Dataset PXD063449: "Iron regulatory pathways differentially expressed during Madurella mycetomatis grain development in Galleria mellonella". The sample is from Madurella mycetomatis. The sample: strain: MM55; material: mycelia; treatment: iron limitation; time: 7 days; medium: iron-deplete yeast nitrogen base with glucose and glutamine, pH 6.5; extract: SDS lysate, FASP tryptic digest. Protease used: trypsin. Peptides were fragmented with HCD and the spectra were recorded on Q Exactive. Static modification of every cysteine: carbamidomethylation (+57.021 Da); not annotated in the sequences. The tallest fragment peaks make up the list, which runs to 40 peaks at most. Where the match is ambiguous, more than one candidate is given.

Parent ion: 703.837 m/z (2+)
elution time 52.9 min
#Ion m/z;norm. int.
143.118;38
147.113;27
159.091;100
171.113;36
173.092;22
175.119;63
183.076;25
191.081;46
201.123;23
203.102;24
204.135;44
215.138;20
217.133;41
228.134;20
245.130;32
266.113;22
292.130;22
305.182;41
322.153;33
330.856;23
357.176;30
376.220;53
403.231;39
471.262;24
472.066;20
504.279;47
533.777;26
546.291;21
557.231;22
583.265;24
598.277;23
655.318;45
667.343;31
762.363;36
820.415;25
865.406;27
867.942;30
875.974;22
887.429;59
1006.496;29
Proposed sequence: GLYWGYYGAATGK
Reliability: 0.99
Calculated mass: 1405.6667 Da
Precursor neutral mass: 1405.659 Da
Cleavage: one end was not made by the enzyme
Fragment annotation: 147.113 [y1], 204.135 [y2], 305.182 [y3], 376.220 [y4], 504.279 [y6], 667.343 [y7], 887.429 [y9], 171.113 [b2], 143.118 [a2], 292.130 [YGA internal], 159.091 [immonium W]